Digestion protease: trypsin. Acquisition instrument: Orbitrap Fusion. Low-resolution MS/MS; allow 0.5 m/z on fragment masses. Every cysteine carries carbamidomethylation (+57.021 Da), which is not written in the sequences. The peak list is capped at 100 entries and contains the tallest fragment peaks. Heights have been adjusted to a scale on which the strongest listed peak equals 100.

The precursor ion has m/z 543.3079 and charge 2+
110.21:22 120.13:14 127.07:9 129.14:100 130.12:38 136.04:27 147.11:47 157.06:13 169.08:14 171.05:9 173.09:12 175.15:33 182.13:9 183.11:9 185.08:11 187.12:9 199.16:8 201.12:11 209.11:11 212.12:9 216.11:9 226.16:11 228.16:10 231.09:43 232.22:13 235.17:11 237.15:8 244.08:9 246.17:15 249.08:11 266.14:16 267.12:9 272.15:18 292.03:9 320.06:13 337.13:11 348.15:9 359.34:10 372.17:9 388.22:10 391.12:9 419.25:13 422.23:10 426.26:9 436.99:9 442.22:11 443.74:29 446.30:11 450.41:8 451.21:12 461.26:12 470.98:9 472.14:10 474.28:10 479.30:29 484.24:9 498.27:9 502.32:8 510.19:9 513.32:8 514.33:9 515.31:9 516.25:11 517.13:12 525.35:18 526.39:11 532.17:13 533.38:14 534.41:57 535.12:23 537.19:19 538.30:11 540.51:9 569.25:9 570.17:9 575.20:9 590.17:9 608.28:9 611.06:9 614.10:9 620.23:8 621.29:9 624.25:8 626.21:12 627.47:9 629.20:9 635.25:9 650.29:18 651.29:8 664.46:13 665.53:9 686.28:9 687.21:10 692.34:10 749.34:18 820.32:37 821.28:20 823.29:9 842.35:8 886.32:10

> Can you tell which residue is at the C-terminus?
Lysine (K).

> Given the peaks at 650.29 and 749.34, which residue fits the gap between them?
The separation is 99.05, consistent with valine (V) at residue mass 99.07.

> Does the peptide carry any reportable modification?
No reportable modification.

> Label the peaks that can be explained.
m/z 129.14: y1-H2O
m/z 136.04: imm. Y
m/z 147.11: y1
m/z 246.17: y2
m/z 320.06: b3-NH3
m/z 337.13: b3
m/z 532.17: b5-NH3
m/z 534.41: p-H2O^2+
m/z 537.19: y5
m/z 650.29: y6
m/z 651.29: y6 isotope
m/z 749.34: y7
m/z 823.29: b8-NH3

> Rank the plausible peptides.
QAHVIYGAVK
Conf.: very strong, 99%

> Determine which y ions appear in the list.
y1, y2, y5, y6 and y7.